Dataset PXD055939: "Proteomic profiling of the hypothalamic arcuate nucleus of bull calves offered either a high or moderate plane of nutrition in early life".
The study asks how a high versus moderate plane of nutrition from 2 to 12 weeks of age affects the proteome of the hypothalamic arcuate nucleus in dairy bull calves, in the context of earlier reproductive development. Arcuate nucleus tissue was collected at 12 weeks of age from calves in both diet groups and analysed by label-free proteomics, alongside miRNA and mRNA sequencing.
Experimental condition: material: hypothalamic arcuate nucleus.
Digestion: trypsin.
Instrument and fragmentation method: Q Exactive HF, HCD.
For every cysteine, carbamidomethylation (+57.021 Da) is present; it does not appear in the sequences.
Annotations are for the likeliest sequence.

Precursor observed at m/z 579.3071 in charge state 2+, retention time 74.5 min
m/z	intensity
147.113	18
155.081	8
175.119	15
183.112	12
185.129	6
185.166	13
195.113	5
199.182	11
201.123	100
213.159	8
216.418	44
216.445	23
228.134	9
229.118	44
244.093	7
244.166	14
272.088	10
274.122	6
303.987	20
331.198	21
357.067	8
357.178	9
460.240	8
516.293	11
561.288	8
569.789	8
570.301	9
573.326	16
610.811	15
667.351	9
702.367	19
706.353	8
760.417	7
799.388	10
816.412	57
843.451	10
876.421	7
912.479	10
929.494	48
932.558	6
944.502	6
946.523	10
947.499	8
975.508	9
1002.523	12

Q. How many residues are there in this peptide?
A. 10 residues.

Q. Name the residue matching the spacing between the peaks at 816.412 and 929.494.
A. With a residue mass of 113.084, leucine or isoleucine (L/I) matches the gap of 113.082.

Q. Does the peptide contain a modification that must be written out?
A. Nope.

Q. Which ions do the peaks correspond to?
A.
y1 +K 147.113
y2 +P 244.166
y3 +S 331.198
y4 +E 460.240
y5 +L 573.326
y6 +E 702.367
y7 +N 816.412
y8 +L 929.494
b2 +DL 229.118
y7-NH3 799.388
a2 201.123
p-H2O^2+ 570.301
int LN 228.134
int NE 244.093
int LNE 357.178

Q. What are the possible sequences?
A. DLLNELESPK [99%]

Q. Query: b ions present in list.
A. b2.